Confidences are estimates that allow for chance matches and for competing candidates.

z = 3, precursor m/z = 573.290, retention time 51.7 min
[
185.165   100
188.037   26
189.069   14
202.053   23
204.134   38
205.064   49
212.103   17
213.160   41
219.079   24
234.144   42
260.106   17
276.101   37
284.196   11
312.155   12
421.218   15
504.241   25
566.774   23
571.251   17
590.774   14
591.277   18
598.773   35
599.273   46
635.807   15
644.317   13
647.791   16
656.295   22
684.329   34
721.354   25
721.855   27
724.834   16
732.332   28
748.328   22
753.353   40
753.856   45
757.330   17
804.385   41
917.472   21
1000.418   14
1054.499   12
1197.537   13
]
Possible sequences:
#1 LVAM[+15.9949]QNQLSDRPDSK: strong
Modifications: oxidation on M4
Monoisotopic mass: 1716.8465 Da
Matched intensity: 40%
Cleavages seen: 6 of 14
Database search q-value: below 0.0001
Protein match: Helicase HerA central domain-containing protein (CT1094, Q8KDF6)
Position in protein: 597-611
Observed mass: 1716.848 Da
Peak labels:
[
185.165   100 <a2>
188.037   26 <?>
189.069   14 <?>
202.053   23 <?>
204.134   38 <?>
205.064   49 <?>
212.103   17 <?>
213.160   41 <b2>
219.079   24 <?>
234.144   42 <y2>
260.106   17 <?>
276.101   37 <?>
284.196   11 <b3>
312.155   12 <?>
421.218   15 <?>
504.241   25 <?>
566.774   23 <?>
571.251   17 <?>
590.774   14 <?>
591.277   18 <?>
598.773   35 <?>
599.273   46 <?>
635.807   15 <y11-NH3(2+)>
644.317   13 <y11(2+)>
647.791   16 <?>
656.295   22 <?>
684.329   34 <?>
721.354   25 <y13-CH4SO(2+)>
721.855   27 <y13-CH4SO(2+) iso1>
724.834   16 <?>
732.332   28 <?>
748.328   22 <?>
753.353   40 <y13(2+)>
753.856   45 <y13(2+) iso1>
757.330   17 <?>
804.385   41 <y7>
917.472   21 <y8>
1000.418   14 <?>
1054.499   12 <?>
1197.537   13 <?>
]
Another precursor seems to contribute: GM[+15.9949]AMNPVDHPM[+15.9949]GGGEGK/3 at m/z 572.91, with y2 204.13, b2 205.06, b3 276.10, y6 504.24, y8 748.33, y10 1000.42

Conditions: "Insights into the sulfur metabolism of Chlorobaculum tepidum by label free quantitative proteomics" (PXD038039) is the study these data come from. The sample material stems from Chlorobaculum tepidum TLS. Recorded for this sample: material: whole cell lysate; time: 20 hours post incubation. For digestion, trypsin was used. For these spectra the fragmentation method was HCD.